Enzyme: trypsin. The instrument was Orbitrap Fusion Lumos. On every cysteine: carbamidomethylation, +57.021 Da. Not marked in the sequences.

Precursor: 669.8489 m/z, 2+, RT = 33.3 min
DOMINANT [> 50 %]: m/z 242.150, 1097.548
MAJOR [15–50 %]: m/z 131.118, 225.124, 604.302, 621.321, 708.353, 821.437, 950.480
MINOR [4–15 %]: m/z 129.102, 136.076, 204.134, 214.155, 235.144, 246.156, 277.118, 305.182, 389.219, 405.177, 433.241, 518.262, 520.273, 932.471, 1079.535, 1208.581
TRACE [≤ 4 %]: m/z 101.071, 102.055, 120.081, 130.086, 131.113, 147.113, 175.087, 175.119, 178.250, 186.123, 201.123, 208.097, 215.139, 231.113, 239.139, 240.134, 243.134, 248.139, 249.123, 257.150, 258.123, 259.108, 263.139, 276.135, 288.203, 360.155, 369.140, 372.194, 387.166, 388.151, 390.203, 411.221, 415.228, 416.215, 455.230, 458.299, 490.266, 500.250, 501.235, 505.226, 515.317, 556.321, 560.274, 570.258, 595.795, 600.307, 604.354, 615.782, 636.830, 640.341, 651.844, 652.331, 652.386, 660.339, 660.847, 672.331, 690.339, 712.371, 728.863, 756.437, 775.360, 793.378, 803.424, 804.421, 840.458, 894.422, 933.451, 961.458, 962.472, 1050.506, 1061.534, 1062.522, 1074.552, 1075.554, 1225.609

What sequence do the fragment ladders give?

The neutral mass calculated from the precursor m/z 669.8489 and charge 2+ is 1337.683 Da.

We read the y series from the C-terminus, starting from water plus a proton (19.018):
y1 147.113: +128.095 = K
y2 204.134: +57.021 = G
y3 305.182: +101.048 = T
y4 433.241: +128.059 = Q
y5 520.273: +87.032 = S
y6 621.321: +101.048 = T
y7 708.353: +87.032 = S
y8 821.437: +113.084 = L/I
y9 950.480: +129.043 = E
y10 1097.548: +147.068 = F
y11 1225.609: +128.061 = Q
The gap from the last y ion to the whole peptide (MH+) is 113.08, which corresponds to L/I

For the b series, read from the N-terminus and start from a proton (1.007):
b2 242.150: +241.143 = possibly L/I + Q (order not shown)
b3 389.219: +147.069 = F
b4 518.262: +129.043 = E

Calculated mass 1337.683 Da; matched peptide IQFELSTSQTGK. Caveat: nothing in these steps tells L from I.

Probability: 99%
Fragment matches: 101.071 is imm(Q); 102.055 is imm(E); 120.081 is imm(F); 129.102 is y1-H2O; 130.086 is y1-NH3; 147.113 is y1; 186.123 is y2-H2O; 201.123 is internal LS; 204.134 is y2; 214.155 is a2; 215.139 is internal EL-CO; 225.124 is b2-NH3; 242.150 is b2; 243.134 is internal EL; 248.139 is internal QF-CO; 249.123 is internal FE-CO; 259.108 is internal FE-H2O; 276.135 is internal QF; 277.118 is internal FE; 305.182 is y3; 372.194 is b3-NH3; 387.166 is internal QFE-H2O; 389.219 is b3; 390.203 is internal FEL; 405.177 is internal QFE; 411.221 is y8++; 415.228 is y4-H2O; 416.215 is y4-NH3; 433.241 is y4; 490.266 is a4; 500.250 is b4-H2O; 501.235 is b4-NH3; 518.262 is b4; 520.273 is y5; 621.321 is y6; 660.847 is precursor-H2O++; 690.339 is y7-H2O; 708.353 is y7; 803.424 is y8-H2O; 821.437 is y8; 932.471 is y9-H2O; 933.451 is y9-NH3; 950.480 is y9; 1079.535 is y10-H2O; 1097.548 is y10; 1208.581 is y11-NH3; 1225.609 is y11